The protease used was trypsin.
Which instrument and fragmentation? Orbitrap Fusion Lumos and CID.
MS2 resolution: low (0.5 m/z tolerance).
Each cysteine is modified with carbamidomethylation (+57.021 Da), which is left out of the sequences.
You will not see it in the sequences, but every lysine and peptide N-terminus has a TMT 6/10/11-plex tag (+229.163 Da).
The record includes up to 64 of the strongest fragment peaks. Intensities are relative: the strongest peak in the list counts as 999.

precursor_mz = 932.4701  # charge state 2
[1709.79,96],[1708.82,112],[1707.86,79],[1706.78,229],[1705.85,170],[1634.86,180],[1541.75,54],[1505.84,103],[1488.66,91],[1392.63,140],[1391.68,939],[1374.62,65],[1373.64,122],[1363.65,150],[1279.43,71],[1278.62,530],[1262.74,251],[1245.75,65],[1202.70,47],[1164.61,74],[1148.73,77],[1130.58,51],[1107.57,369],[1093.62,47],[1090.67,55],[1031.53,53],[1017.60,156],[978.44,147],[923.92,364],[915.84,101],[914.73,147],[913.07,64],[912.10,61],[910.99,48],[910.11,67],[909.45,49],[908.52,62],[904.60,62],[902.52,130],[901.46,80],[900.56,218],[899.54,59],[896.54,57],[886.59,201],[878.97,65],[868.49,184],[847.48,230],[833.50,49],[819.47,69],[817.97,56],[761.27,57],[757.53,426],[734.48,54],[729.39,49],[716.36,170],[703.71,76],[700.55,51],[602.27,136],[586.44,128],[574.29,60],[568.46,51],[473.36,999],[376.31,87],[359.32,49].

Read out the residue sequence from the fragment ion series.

The neutral mass is 1862.926 Da for the 2+ precursor at m/z 932.4701.

The y ions, taken from the C-terminus, build up from water plus a proton (19.018):
y1 376.31: +357.29 = K(+229.16)
y2 473.36: +97.05 = P
y3 586.44: +113.08 = L/I
y4 700.55: +114.11 = N
y5 757.53: +56.98 = G
y6 886.59: +129.06 = E
y7 1017.60: +131.01 = M
y8 1148.73: +131.13 = M
y9 1262.74: +114.01 = N
y11 1505.84: +243.10 = maybe D + Q, or E + N, or G + W, or R + S; order not shown
Last y -> MH+ (whole peptide): 358.09 = E with the terminal +229.16

b fragments, read from the N-terminus, starting with one proton (1.007):
b? 602.27: +601.26 = tentatively W + W, after taking off the terminal +229.16
b? 716.36: +114.09 = N
b? 847.48: +131.12 = M
b? 978.44: +130.96 = M
b? 1107.57: +129.13 = E
b? 1164.61: +57.04 = G
b? 1278.62: +114.01 = N
b? 1488.66: +210.04 = maybe L/I + P; order not shown
From the last b ion up to MH+ less water: 357.26 = K(+229.16)

From these steps alone: E<243.10>NMMEGNLPK. L stands for leucine or isoleucine, which have the same mass.

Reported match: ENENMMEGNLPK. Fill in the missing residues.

Gap 243.10 -> NE (243.086)
Peptide mass: 1862.927 Da (calculated).

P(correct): 0.99
Annotation: 376.31 -> y1, 473.36 -> y2, 568.46 -> y3-H2O, 574.29 -> a3, 586.44 -> y3, 602.27 -> b3, 700.55 -> y4, 716.36 -> b4, 757.53 -> y5, 819.47 -> a5, 847.48 -> b5, 868.49 -> y6-H2O, 886.59 -> y6, 923.92 -> p-H2O(2+), 978.44 -> b6, 1017.60 -> y7, 1107.57 -> b7, 1130.58 -> y8-H2O, 1148.73 -> y8, 1164.61 -> b8, 1245.75 -> y9-NH3, 1262.74 -> y9, 1278.62 -> b9, 1279.43 -> b9 iso1, 1363.65 -> a10, 1373.64 -> b10-H2O, 1391.68 -> y10 or b10, 1488.66 -> b11, 1505.84 -> y11